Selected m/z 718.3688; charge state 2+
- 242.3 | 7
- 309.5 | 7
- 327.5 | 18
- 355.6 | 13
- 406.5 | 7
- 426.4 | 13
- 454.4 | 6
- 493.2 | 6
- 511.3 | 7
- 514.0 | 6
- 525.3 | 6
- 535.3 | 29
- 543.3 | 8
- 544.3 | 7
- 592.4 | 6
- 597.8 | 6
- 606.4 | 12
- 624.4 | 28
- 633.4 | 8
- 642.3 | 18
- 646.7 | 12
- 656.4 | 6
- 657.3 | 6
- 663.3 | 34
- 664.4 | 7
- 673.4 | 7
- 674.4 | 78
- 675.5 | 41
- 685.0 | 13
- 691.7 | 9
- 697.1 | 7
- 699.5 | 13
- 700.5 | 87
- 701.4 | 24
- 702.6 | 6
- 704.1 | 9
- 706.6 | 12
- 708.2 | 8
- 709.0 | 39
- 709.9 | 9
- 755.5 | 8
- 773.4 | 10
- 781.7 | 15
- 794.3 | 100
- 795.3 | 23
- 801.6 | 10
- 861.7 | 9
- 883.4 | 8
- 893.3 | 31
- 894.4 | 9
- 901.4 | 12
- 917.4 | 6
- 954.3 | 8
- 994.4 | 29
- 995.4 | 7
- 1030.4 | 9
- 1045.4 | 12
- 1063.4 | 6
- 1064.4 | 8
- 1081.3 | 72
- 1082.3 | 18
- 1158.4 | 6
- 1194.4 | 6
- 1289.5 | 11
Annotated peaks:
* 535.3 = y4+
* 663.3 = y5+ +Q
* 794.3 = y6+ +M
* 893.3 = y7+ +V
* 994.4 = y8+ +T
* 1081.3 = y9+ +S
* 1194.4 = y10+ +I
* 597.8 = y10++
* 633.4 = y11++ +A
* 242.3 = b3+ +VAA
* 543.3 = b6+ +IST
* 642.3 = b7+ +V
* 773.4 = b8+ +M
* 901.4 = b9+ +Q
* 1030.4 = b10+ +E
* 1158.4 = b11+ +Q
* 1289.5 = b12+ +M
* 1063.4 = y9-H2O+
* 1064.4 = y9-NH3+
* 525.3 = b6-H2O+
* 755.5 = b8-H2O+
* 883.4 = b9-H2O+
* 624.4 = b7-H2O+ or y11-H2O++
* 709.0 = parent-H2O++
* 664.4 = y5+ iso1
* 795.3 = y6+ iso1
* 894.4 = y7+ iso1
* 995.4 = y8+ iso1
* 1082.3 = y9+ iso1
Assignment: VAAISTVMQEQMK
Chance of being right: 99%
PTMs: none | Elemental formula: C60H106N16O20S2 | Share of listed intensity explained: 52% | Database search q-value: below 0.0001 | Protein match: SP14.73 (BEMITA_LOCUS4803, A0A7S5LK75) | Location: 67-79 | Protein's organism: Bemisia tabaci | Order not shown by the fragments: V1-A2

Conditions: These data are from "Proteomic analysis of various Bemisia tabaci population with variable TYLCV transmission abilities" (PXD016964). The sample is from Bemisia tabaci. Whole-body proteomes of nine laboratory-reared whitefly populations from two cryptic species (MEAM1 and MED) differing in their ability to transmit Tomato yellow leaf curl virus were compared. The aim was to find insect and bacterial symbiont proteins associated with efficient virus transmission, with three biological and three technical replicates per population. Conditions of this sample: material: whole adult insects; medium: cotton seedlings. Proteolysis: trypsin. Note that the instrument was LTQ Orbitrap Velos. Fragment masses are of low resolution, good to about 0.5 m/z.